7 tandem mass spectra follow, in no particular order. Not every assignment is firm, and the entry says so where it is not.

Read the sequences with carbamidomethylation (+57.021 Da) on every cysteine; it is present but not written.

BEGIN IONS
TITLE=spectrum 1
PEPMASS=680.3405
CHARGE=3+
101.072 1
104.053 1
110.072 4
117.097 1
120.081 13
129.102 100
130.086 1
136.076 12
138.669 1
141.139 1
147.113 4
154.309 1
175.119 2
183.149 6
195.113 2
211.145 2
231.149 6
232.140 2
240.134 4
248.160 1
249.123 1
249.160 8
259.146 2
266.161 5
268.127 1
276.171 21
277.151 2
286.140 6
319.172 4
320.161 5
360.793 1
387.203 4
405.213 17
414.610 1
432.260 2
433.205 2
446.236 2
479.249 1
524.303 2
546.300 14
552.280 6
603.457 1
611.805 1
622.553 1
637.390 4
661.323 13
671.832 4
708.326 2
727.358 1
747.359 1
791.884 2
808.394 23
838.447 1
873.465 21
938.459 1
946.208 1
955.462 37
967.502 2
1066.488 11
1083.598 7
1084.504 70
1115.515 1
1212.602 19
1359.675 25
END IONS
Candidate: no confident match
Observed mass: 2038.000 Da

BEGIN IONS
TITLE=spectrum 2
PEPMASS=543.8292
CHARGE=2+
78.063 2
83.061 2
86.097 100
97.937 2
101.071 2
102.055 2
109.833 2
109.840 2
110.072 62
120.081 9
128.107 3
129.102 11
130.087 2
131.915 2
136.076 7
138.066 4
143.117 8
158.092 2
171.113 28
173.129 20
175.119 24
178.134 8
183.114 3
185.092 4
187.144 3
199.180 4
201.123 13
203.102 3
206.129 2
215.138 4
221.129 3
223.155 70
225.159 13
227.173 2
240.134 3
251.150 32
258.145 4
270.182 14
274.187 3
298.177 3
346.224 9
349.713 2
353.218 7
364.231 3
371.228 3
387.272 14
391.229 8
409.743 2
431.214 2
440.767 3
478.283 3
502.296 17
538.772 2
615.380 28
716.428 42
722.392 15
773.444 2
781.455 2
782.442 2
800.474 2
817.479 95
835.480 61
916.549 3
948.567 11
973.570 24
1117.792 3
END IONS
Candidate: no confident match
Observed mass: 1085.644 Da

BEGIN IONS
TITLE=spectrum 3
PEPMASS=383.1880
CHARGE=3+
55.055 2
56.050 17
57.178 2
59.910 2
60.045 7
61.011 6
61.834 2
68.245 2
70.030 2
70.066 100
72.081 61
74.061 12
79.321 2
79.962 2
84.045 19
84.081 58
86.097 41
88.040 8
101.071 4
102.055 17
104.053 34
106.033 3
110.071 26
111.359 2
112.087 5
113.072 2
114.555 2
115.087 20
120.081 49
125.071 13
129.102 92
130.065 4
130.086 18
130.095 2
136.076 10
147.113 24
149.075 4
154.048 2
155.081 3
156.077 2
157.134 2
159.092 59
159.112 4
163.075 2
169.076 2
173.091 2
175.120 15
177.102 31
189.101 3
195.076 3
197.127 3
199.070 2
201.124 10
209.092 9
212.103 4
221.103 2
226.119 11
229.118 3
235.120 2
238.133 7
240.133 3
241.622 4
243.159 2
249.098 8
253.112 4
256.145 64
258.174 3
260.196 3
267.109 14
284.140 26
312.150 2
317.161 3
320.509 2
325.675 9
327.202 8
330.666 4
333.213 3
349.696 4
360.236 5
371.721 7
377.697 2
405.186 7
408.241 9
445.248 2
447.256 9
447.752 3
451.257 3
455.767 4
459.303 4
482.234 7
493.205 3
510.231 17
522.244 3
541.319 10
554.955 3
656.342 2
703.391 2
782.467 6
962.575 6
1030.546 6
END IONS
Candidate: unidentified
Observed mass: 1146.542 Da

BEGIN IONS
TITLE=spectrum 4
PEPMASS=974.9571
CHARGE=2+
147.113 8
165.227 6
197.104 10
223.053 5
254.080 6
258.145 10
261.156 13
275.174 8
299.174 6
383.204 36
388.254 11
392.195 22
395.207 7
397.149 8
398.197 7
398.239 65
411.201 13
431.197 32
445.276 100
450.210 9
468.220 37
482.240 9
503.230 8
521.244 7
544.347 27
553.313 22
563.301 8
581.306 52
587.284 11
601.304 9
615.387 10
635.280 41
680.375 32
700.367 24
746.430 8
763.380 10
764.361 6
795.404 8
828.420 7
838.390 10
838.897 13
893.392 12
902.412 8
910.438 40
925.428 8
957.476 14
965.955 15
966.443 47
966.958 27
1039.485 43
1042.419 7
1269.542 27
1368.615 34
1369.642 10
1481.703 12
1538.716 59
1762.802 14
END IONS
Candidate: VSSHGLVDDEFKNEMNK, very high
Intensity explained: 60%
Cleavages seen: 16 of 16
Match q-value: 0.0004
Observed mass: 1947.900 Da
Order taken from the database: none
Fragment annotation:
| m/z | ion |
|---|---|
| 147.113 | y1 |
| 261.156 | y2 |
| 383.204 | a4 |
| 392.195 | y3 |
| 395.207 | internal SHGL |
| 398.197 | b8++ |
| 411.201 | b4 |
| 450.210 | b5-H2O |
| 468.220 | b5 |
| 503.230 | y4-H2O |
| 521.244 | y4 |
| 553.313 | a6 |
| 563.301 | b6-H2O |
| 581.306 | b6 |
| 635.280 | y5 |
| 680.375 | b7 |
| 763.380 | y6 |
| 795.404 | b8 |
| 838.390 | y14++ |
| 838.897 | y14++ M+1 |
| 893.392 | b16-NH3++ |
| 910.438 | b9 |
| 925.428 | y16++ |
| 965.955 | p-H2O++ |
| 966.443 | p-NH3++ |
| 1039.485 | b10 |
| 1269.542 | y10 |
| 1368.615 | y11 |
| 1481.703 | y12 |
| 1538.716 | y13 |
| 1762.802 | y15 |

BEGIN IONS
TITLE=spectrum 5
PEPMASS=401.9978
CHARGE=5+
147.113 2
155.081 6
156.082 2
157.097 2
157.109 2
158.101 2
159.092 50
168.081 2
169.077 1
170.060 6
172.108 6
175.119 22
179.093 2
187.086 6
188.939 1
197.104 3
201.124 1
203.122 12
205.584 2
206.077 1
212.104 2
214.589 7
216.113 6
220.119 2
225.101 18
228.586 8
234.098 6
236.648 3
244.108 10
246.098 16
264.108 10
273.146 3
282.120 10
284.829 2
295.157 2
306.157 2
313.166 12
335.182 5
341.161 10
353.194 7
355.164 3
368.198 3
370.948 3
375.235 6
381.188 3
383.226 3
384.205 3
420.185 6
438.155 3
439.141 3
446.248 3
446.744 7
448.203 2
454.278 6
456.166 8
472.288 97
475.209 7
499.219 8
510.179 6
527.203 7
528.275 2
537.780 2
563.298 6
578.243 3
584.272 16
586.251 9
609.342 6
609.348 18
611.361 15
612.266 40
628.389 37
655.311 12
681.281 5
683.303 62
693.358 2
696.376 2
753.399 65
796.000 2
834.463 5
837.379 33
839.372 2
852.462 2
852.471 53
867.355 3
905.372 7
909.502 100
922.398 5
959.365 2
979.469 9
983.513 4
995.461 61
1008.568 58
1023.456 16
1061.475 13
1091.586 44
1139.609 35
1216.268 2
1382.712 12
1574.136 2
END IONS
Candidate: RCGTHAPGWMVGSHPSLR, very high
Intensity explained: 55%
Cleavages seen: 12 of 17
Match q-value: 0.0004
Observed mass: 2004.953 Da
Order taken from the database: R1-T4, P7-G8, S16-L17
Fragment annotation:
| m/z | ion |
|---|---|
| 155.081 | internal PG |
| 157.097 | internal VG |
| 157.109 | y1-H2O |
| 159.092 | imm(W) |
| 175.119 | y1 |
| 197.104 | internal SH-CO |
| 201.124 | internal SL |
| 216.113 | internal GW-CO |
| 225.101 | internal SH |
| 236.648 | y4++ |
| 244.108 | internal GW |
| 264.108 | internal GSH-H2O |
| 282.120 | internal GSH |
| 284.829 | y8+++ |
| 306.157 | internal HAP |
| 341.161 | internal PGW |
| 368.198 | y7-H2O++ |
| 375.235 | y3 |
| 381.188 | internal VGSH |
| 454.278 | y4-H2O |
| 456.166 | internal CGTH |
| 472.288 | y4 |
| 475.209 | b4 |
| 584.272 | a5 |
| 609.348 | y5 |
| 612.266 | b5 |
| 655.311 | a6 |
| 683.303 | b6 |
| 696.376 | y6 |
| 753.399 | y7 |
| 834.463 | y8-H2O |
| 837.379 | b8 |
| 852.471 | y8 |
| 983.513 | y9 |
| 995.461 | a9 |
| 1023.456 | b9 |

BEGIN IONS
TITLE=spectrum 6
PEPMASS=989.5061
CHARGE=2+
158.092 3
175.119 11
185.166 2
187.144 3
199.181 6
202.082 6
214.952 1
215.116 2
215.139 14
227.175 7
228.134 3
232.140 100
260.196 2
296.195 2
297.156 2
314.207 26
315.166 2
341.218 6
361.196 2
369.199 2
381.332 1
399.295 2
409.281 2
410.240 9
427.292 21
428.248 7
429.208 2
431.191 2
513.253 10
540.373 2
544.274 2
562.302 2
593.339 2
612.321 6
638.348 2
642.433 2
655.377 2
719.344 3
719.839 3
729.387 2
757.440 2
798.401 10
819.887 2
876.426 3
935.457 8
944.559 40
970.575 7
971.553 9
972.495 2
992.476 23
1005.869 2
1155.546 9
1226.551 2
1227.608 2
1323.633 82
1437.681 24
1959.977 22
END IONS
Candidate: LLNSLNPAYGHWVGSHGR, very high
Intensity explained: 66%
Cleavages seen: 14 of 17
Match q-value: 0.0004
Observed mass: 1976.998 Da
Order taken from the database: P7-A8, G14-S15
Fragment annotation:
| m/z | ion |
|---|---|
| 158.092 | y1-NH3 |
| 175.119 | y1 |
| 199.181 | a2 |
| 202.082 | internal NS |
| 215.116 | y2-NH3 |
| 227.175 | b2 |
| 228.134 | internal LN |
| 232.140 | y2 |
| 297.156 | internal LNS-H2O |
| 315.166 | internal LNS |
| 341.218 | b3 |
| 369.199 | y3 |
| 410.240 | b4-H2O |
| 428.248 | b4 |
| 429.208 | internal NSLN |
| 513.253 | y5 |
| 612.321 | y6 |
| 638.348 | b6-NH3 |
| 655.377 | b6 |
| 719.344 | y13++ |
| 719.839 | y13++ M+1 |
| 798.401 | y7 |
| 876.426 | y16++ |
| 935.457 | y8 |
| 992.476 | y9 |
| 1155.546 | y10 |
| 1323.633 | y12 |
| 1437.681 | y13 |

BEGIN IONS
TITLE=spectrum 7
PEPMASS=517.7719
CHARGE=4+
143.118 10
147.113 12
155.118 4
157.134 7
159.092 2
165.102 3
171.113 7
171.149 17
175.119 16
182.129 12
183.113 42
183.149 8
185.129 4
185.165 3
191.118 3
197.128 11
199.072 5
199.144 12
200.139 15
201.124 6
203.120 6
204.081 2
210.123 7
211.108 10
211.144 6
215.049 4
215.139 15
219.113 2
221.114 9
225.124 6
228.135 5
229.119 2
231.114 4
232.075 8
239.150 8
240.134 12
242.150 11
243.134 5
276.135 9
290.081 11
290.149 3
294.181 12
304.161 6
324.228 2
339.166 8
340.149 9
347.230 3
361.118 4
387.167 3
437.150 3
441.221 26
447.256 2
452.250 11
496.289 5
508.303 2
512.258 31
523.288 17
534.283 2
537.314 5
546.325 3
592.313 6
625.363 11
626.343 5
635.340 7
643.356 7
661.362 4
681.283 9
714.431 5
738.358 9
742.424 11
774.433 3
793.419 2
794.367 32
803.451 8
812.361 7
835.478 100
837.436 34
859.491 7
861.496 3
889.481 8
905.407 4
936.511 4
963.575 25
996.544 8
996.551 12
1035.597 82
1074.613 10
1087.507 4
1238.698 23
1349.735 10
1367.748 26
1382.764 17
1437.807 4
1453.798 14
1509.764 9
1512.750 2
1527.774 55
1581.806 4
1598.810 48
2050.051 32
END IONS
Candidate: QVELACEFQKPLLAHER, very high
Intensity explained: 50%
Cleavages seen: 12 of 16
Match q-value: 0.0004
Observed mass: 2067.058 Da
Order taken from the database: Q1-V2, E3-L4, P11-L13
Fragment annotation:
| m/z | ion |
|---|---|
| 157.134 | internal LA-CO |
| 175.119 | y1 |
| 183.149 | internal PL-CO |
| 185.129 | internal LA |
| 200.139 | a2 |
| 201.124 | internal VE-CO |
| 204.081 | internal AC-CO |
| 210.123 | b2-H2O |
| 211.108 | b2-NH3 |
| 211.144 | internal PL |
| 215.139 | internal EL-CO |
| 221.114 | y3++ |
| 225.124 | internal EL-H2O |
| 228.135 | b2 |
| 229.119 | internal VE |
| 232.075 | internal AC |
| 243.134 | internal EL |
| 276.135 | internal FQ |
| 290.081 | internal CE |
| 304.161 | y2 |
| 324.228 | internal PLL |
| 339.166 | b3-H2O |
| 340.149 | b3-NH3 |
| 361.118 | internal ACE |
| 437.150 | internal CEF |
| 441.221 | y3 |
| 452.250 | b4-H2O |
| 512.258 | y4 |
| 523.288 | b5-H2O |
| 537.314 | y9-H2O++ |
| 546.325 | y9++ |
| 812.361 | b7-H2O |
| 835.478 | y7 |
| 963.575 | y8 |
| 1074.613 | y9-NH3 |
| 1238.698 | y10 |
| 1349.735 | y11-H2O |
| 1367.748 | y11 |
| 1509.764 | y12-H2O |
| 1527.774 | y12 |
| 1598.810 | y13 |

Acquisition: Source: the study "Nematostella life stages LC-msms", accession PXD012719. The material is from Nematostella vectensis. Digested with trypsin. The peptides were measured on Q Exactive. These are deconvoluted peaks, so an ion of higher charge, the precursor included, can appear at its 1+ m/z.